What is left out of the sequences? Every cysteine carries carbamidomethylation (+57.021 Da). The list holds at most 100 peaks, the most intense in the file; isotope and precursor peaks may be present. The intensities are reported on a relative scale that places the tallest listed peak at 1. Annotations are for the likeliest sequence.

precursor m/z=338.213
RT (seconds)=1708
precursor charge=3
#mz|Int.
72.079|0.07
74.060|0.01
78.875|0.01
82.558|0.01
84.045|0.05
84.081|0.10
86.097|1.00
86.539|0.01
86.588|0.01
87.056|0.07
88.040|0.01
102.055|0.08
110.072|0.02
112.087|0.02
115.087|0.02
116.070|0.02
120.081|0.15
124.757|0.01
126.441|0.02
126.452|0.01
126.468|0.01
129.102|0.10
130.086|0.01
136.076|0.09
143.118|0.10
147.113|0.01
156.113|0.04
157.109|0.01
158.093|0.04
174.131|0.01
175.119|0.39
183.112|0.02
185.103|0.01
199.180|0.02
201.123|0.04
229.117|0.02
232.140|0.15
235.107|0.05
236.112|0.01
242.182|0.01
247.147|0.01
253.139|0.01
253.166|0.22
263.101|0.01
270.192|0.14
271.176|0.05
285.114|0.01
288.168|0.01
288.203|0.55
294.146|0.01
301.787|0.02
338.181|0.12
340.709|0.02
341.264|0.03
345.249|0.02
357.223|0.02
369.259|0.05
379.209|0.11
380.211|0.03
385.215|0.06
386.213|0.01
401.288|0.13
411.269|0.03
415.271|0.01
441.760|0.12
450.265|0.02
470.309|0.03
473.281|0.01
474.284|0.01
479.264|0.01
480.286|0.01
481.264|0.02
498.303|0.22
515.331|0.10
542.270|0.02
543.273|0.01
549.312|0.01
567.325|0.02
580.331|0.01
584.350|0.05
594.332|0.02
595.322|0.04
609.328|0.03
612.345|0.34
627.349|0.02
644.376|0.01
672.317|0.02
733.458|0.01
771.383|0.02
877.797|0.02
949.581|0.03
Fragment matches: {"175.119": "y1+ +R", "288.203": "y2+ +I", "401.288": "y3+ +I", "515.331": "y4+ +N", "644.376": "y5+ +E", "270.192": "b2+ +IR", "369.259": "b3+ +V", "498.303": "b4+ +E", "612.345": "b5+ +N", "157.109": "y1-H2O+", "158.093": "y1-NH3+", "271.176": "y2-NH3+", "627.349": "y5-NH3+", "441.760": "y7-NH3++", "253.166": "b2-NH3+", "594.332": "b5-H2O+", "595.322": "b5-NH3+", "341.264": "a3+", "470.309": "a4+", "584.350": "a5+", "201.123": "internal VE-CO", "229.117": "internal VE", "72.079": "imm(V)", "84.045": "imm(E-H2O)", "86.097": "imm(L/I)", "87.056": "imm(N)", "102.055": "imm(E)", "112.087": "imm(R-NH3)"}
Leading candidate: IRVENIIR - 0.99
Formula: C44H81N15O12
Species: Sordaria macrospora
Measured neutral mass: 1011.617 Da
Order taken from the database: I1-R2

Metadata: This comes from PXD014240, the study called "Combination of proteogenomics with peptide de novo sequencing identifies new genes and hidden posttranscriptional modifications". Taxon: Sordaria macrospora. The sample: strain: R19027 (wild type); genotype: wild type; genome: PRJNA391581; material: mycelium; time: 7 days; medium: BMM liquid medium; method: trypsin digestion, pH 8. The enzyme used for digestion was trypsin.